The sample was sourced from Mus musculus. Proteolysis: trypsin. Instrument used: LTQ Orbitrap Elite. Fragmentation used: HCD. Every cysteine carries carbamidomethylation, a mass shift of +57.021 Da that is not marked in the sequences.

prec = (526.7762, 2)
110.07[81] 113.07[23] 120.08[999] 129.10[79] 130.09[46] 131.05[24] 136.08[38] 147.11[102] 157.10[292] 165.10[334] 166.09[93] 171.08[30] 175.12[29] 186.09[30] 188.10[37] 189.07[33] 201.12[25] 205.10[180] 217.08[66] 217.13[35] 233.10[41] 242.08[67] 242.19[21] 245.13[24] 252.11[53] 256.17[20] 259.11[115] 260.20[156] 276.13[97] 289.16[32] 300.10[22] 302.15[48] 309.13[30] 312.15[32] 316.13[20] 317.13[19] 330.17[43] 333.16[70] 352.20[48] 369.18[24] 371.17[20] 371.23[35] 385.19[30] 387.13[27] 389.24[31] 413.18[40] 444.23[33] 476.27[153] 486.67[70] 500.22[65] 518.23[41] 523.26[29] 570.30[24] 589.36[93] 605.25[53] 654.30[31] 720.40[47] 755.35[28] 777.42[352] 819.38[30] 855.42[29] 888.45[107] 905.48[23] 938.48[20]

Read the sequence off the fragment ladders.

A precursor at m/z 526.7762 with charge 2+ means a neutral mass of 1051.538 Da.

From the C-terminus, the y series, with water plus one proton (19.018) as its origin:
y1 147.11: +128.09 = K
y2 260.20: +113.09 = L/I
y3 389.24: +129.04 = E
y4 476.27: +87.03 = S
y5 589.36: +113.09 = L/I
y6 720.40: +131.04 = M
y7 777.42: +57.02 = G
y8 905.48: +128.06 = Q
Gap between the last y ion and the whole peptide (MH+): 147.07 = F

b ladder, starting at 1.007 for a proton, read from the N-terminus:
b2 276.13: +275.12 = a gap that may be F + Q, or K + M(+15.99) (this step gives no order)
b3 333.16: +57.03 = G

FQGMISELK is the matched peptide, and its calculated mass is 1051.537 Da. The steps do not tell L from I, so the letters chosen there are not shown by the ladders.

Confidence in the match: 99%
Assigned peaks:
120.08: immonium F
777.42: y7
260.20: y2
476.27: y4
259.11: b2-NH3
888.45: y8-NH3
147.11: y1
276.13: b2
589.36: y5
129.10: y1-H2O
333.16: b3
217.08: int SE
302.15: int GMI
720.40: y6
130.09: y1-NH3
330.17: int ISE
371.23: y3-H2O
189.07: int GM
444.23: y8-H2O 2+
312.15: int ISE-H2O
389.24: y3
201.12: int IS
905.48: y8
242.19: y2-H2O
316.13: b3-NH3
317.13: int QGM